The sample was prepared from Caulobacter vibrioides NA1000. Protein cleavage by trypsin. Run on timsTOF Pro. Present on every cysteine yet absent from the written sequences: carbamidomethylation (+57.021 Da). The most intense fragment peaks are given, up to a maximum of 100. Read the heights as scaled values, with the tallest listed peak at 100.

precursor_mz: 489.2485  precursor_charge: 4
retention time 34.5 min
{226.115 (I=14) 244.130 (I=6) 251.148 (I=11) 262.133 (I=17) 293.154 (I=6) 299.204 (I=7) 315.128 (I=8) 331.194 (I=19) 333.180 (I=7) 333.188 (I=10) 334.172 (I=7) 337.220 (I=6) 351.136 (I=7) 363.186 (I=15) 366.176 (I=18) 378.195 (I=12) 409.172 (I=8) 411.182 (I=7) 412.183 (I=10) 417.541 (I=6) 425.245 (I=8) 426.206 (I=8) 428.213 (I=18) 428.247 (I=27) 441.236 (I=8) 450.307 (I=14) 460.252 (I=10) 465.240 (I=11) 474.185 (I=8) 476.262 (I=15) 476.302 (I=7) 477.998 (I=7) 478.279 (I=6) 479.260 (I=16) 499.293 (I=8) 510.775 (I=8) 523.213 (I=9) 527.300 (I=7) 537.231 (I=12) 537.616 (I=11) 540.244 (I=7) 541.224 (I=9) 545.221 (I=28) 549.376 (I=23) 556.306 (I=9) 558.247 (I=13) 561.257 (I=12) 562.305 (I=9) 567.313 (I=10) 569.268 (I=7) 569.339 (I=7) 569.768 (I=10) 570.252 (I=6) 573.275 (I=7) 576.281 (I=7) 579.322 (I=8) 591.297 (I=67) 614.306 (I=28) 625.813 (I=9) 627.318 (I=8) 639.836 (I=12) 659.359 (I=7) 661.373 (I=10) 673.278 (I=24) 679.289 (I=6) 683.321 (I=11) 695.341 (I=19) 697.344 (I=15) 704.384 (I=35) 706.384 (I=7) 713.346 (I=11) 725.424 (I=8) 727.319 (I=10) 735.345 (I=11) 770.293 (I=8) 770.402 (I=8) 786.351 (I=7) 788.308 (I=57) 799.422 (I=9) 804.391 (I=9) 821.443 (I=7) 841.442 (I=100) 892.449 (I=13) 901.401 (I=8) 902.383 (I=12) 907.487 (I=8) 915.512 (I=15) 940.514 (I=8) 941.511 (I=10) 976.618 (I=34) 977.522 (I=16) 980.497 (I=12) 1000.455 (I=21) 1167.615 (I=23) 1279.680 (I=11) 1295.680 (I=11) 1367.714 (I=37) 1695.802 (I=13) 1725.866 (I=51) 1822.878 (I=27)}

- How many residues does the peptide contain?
  17 residues long.

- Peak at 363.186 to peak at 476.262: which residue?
  Between the peaks lies a gap of 113.076, matching leucine or isoleucine (L/I), for which the residue mass is 113.084.

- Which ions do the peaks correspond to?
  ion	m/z
y3+	363.186
y4+	476.262
y5+	591.297
y6+	704.384
y7+	841.442
y8+	940.514
y9++	527.300
y12+	1367.714
y14+++	537.616
y15+	1725.866
y16+++	614.306
b7+	786.351
b8+	901.401
b11++	625.813
b11+++	417.541
y2-H2O+	244.130
y11-H2O++	639.836
y16-H2O+	1822.878
int. AQD	315.128
int. HID	366.176
int. AQDI	428.213
int. DDDK	474.185
int. HIDL	479.260

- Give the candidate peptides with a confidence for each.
  LDDDKAQDIVHIDLTDK
P(correct): 99%

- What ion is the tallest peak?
  At m/z 841.442: y7+, corresponding to the last 7 residues (HIDLTDK), charge 1+.

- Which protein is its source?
  Ribosomal silencing factor RsfS (rsfS, A0A0H3CCI2), residues 42 to 58.

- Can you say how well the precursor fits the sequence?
  The mass error is -2.1 ppm, as the calculated m/z is 489.2496.

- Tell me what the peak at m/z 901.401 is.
  mz=901.401; ion=b8+; description=the first 8 residues (LDDDKAQD), charge 1+